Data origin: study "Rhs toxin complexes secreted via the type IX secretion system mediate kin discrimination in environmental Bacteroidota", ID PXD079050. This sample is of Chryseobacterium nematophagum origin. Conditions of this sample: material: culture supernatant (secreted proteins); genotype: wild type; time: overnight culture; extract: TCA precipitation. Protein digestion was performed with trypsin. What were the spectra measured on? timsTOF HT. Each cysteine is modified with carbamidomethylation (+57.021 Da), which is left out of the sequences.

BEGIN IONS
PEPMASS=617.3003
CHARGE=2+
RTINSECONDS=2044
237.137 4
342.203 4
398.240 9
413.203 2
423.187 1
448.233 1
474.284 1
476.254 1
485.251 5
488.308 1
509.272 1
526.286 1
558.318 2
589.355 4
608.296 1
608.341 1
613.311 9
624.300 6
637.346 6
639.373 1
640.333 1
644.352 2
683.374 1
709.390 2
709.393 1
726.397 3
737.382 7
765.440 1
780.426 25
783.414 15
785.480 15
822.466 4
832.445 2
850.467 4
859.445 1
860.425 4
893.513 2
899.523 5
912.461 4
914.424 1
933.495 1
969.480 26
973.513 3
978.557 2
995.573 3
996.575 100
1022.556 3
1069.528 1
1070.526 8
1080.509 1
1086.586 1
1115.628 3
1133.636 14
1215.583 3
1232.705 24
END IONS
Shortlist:
* YTGEGIQYFR (99%)
PTMs: none; Mass error: +2.8 ppm; Bonds covered: 7 of 9; Precursor neutral mass: 1232.586 Da
Fragment ions: 485.251 y3, 613.311 y4, 726.397 y5, 783.414 y6, 912.461 y7, 969.480 y8, 1070.526 y9, 608.296 parent-H2O++
Likely also present: VHPNPVTDILK (2+, m/z 616.85): 237.137 b2, 448.233 b4, 488.308 y4, 589.355 y5, 644.352 b6, 785.480 y7, 860.425 b8, 899.523 y8, 973.513 b9, 996.575 y9, 1133.636 y10